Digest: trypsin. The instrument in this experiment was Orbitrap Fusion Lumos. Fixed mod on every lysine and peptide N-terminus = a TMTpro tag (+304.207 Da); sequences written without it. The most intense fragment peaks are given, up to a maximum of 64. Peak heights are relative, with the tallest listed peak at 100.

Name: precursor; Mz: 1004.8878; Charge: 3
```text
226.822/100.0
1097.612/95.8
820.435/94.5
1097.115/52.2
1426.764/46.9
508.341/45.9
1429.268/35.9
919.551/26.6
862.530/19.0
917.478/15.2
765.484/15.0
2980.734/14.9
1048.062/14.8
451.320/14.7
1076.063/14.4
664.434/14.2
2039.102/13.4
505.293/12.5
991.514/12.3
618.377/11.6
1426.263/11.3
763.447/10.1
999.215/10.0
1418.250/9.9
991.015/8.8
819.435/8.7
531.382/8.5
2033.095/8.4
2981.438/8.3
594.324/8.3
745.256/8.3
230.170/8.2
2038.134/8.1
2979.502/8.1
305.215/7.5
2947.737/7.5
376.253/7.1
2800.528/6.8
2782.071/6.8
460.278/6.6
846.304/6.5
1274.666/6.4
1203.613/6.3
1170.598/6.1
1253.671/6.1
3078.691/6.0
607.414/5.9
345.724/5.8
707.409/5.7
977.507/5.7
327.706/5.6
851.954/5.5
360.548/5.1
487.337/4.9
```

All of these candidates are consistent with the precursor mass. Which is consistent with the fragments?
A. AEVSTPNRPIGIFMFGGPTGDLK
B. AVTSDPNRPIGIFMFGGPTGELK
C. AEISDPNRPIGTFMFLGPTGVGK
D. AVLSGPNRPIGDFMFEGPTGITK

C

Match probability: 99%
Fragment matches: 451.320 -> y1 +K, 508.341 -> y2 +G, 607.414 -> y3 +V, 664.434 -> y4 +G, 765.484 -> y5 +T, 862.530 -> y6 +P, 919.551 -> y7 +G, 460.278 -> y7(2+), 1097.115 -> y18(2+), 376.253 -> b1 +A, 505.293 -> b2 +E, 618.377 -> b3 +I, 820.435 -> b5 +SD, 917.478 -> b6 +P, 594.324 -> b8(2+) +NR, 851.954 -> b13(2+), 991.015 -> b15(2+) +MF, 1076.063 -> b17(2+) +LG, 1203.613 -> b20(2+) +PTG, 1170.598 -> b8-NH3, 999.215 -> prec-NH3(3+), 305.215 -> intact tag, 991.514 -> b15(2+) M+1, 1097.612 -> y18(2+) M+1